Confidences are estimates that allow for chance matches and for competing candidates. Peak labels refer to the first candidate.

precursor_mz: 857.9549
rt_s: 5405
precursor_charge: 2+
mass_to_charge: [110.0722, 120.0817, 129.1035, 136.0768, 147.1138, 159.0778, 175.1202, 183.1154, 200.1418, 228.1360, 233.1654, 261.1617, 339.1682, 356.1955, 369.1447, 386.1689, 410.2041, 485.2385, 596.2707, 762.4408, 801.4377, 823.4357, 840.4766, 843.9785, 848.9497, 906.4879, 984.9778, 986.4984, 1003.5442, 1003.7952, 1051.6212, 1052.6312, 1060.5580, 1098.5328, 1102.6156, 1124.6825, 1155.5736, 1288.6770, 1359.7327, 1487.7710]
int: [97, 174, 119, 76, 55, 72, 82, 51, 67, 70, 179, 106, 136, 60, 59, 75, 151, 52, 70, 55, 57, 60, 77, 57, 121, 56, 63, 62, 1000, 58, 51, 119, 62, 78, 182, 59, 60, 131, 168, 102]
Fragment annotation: 175.12 (y1 +R) | 762.44 (y6) | 906.49 (y8 +GS) | 1003.54 (y9 +P) | 1102.62 (y10 +V) | 1288.68 (y11 +E(+57.02)) | 1359.73 (y12 +A) | 1487.77 (y13 +Q) | 228.14 (b2 +QV) | 356.20 (b3 +Q) | 339.17 (b3-NH3) | 410.20 (b4-NH3) | 596.27 (b5-NH3) | 200.14 (a2) | 848.95 (p-H2O 2+) | 233.17 (internal IF-CO) | 261.16 (internal IF) | 386.17 (internal QAE(+57.02)) | 485.24 (internal VQAE(+57.02)) | 120.08 (imm F)
Best match: QVQAE(+57.02)VPGSPIFVMR [0.90]
Molecular formula: C76H123N21O22S
Error: +4.7 ppm
Bond coverage: 8 of 14
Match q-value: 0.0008
Protein: Acetyl-CoA carboxylase 1 (ACACA, Q13085)
Species: Homo sapiens
Observed mass: 1713.895 Da
Residues the ladder does not order: Q1-V2, G8-S9, P10-M14

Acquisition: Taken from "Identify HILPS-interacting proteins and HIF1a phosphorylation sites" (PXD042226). Biological source: Homo sapiens. The sample: material: RNA pull-down eluate; treatment: bait: biotinylated sense HILPS RNA. Cleaved with trypsin. The instrument in this experiment was Q Exactive; ions were fragmented by HCD.